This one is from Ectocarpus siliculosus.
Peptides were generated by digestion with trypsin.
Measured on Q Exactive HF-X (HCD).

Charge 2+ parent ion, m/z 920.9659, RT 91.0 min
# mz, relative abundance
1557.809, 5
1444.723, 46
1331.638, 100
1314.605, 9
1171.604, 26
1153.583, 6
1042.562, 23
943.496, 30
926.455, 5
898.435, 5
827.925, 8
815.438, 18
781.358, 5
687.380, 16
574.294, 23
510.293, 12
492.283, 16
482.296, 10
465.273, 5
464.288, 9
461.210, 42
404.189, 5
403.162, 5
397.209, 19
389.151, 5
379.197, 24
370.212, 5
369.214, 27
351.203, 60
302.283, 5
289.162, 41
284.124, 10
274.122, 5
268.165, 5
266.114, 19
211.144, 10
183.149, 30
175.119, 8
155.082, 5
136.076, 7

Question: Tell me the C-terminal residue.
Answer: Arginine, written R.

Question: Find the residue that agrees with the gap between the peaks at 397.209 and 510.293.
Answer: They sit 113.084 apart, and that matches leucine or isoleucine (L/I) (residue mass 113.084).

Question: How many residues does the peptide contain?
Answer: 16 residues.

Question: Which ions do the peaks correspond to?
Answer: 175.119 (y1 +R), 289.162 (y2 +N), 404.189 (y3 +D), 461.210 (y4 +G), 574.294 (y5 +L), 687.380 (y6 +L), 815.438 (y7 +Q), 943.496 (y8 +Q), 1042.562 (y9 +V), 1171.604 (y10 +E), 1331.638 (y11 +C(+57.02)), 1444.723 (y12 +I), 1557.809 (y13 +I), 827.925 (y14 2+ +P), 284.124 (b3 +EGP), 397.209 (b4 +I), 510.293 (b5 +I), 898.435 (b8 +C(+57.02)EV), 1314.605 (y11-NH3), 266.114 (b3-H2O), 379.197 (b4-H2O), 492.283 (b5-H2O), 781.358 (b7-H2O), 369.214 (a4), 482.296 (a5), 155.082 (int GP), 183.149 (int PI-CO), 211.144 (int PI), 268.165 (int GPI), 274.122 (int IC(+57.02)), 389.151 (int C(+57.02)EV), 403.162 (int IC(+57.02)E)

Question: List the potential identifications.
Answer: EGPIIC(+57.02)EVQQLLGDNR (confidence 0.99)

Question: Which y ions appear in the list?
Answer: y1, y2, y3, y4, y5, y6, y7, y8, y9, y10, y11, y12, y13 and y14.